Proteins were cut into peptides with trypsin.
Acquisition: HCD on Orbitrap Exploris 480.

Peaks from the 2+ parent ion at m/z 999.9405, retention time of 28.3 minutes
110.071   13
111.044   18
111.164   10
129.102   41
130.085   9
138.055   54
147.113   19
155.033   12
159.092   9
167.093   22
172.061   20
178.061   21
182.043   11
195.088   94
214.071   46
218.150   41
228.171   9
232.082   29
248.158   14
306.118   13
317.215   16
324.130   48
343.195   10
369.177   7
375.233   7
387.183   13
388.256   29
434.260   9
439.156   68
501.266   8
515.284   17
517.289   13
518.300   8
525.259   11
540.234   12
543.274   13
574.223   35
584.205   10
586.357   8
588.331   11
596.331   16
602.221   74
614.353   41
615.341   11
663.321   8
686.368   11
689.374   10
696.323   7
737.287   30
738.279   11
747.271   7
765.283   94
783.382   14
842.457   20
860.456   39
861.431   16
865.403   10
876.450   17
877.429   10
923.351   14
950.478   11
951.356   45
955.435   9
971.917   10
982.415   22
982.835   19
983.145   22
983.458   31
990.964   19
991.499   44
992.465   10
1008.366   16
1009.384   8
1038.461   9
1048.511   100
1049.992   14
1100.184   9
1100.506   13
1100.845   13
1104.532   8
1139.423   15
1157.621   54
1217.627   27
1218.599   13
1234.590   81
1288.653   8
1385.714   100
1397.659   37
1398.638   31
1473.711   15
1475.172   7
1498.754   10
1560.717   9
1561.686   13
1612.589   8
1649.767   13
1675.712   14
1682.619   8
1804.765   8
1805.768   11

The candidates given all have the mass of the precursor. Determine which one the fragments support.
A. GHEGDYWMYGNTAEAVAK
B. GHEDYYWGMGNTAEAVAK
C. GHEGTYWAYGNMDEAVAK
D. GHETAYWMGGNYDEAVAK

B. Matched b and y fragment ions: 13 for A, 21 for B, 9 for C and 9 for D.

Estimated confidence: 99%
Marked peaks: 1048.511 is y11; 195.088 is b2; 765.283 is b6; 1234.590 is y12; 602.221 is b5; 439.156 is b4; 324.130 is b3; 951.356 is b7; 991.499 is y10; 218.150 is y2; 129.102 is y1-H2O; 860.456 is y9; 1397.659 is y13; 574.223 is a5; 737.287 is a6; 388.256 is y4; 167.093 is a2; 147.113 is y1; 317.215 is y3; 1139.423 is b9; 306.118 is b3-H2O; 517.289 is y5; 110.071 is immonium H; 588.331 is y6; 1805.768 is y16 M+1; 689.374 is y7; 584.205 is b5-H2O; 130.085 is y1-NH3; 1560.717 is y14; 159.092 is immonium W; 1804.765 is y16; 747.271 is b6-H2O